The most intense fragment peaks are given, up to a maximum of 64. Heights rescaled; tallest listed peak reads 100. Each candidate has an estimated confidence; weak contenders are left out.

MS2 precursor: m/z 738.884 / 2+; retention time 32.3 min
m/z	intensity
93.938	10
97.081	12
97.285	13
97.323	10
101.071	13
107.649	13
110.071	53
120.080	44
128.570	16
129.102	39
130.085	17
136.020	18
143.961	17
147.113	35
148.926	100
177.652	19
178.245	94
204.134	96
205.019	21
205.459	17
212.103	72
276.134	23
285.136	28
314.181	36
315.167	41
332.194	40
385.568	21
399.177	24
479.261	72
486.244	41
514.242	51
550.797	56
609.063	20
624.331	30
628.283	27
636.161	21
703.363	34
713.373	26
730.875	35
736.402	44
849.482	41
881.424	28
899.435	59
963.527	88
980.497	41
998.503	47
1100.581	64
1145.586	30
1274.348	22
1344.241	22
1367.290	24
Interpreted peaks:
y1+ +K: 147.113
y2+ +G: 204.134
y3+ +Q: 332.194
y4+ +F: 479.261
y7+ +GTV: 736.402
y8+ +L: 849.482
y9+ +N: 963.527
y10+ +H: 1100.581
y10++: 550.797
y11++ +F: 624.331
y13++ +SA: 703.363
b5+: 514.242
b6+ +N: 628.283
b9+ +LGT: 899.435
b10+ +V: 998.503
b11+ +F: 1145.586
y1-H2O+: 129.102
y1-NH3+: 130.085
y3-H2O+: 314.181
y3-NH3+: 315.167
b3-H2O+: 212.103
b9-H2O+: 881.424
b10-H2O+: 980.497
a5+: 486.244
internal FQ: 276.134
internal FH: 285.136
internal FHN: 399.177
immonium Q: 101.071
immonium H: 110.071
immonium F: 120.080
Suggested sequence: ASAFHNLGTVFQGK - confident
Modifications: none; Matched intensity: 70%; Bonds covered: 11 of 13; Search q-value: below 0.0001; Precursor neutral mass: 1475.753 Da

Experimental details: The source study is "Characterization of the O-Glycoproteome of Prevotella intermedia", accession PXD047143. Organism: Prevotella intermedia ATCC 25611 = DSM 20706. Sample details: strain: ATCC 25611. Proteolysis: trypsin. The experiment used Orbitrap Fusion Lumos as its mass spectrometer.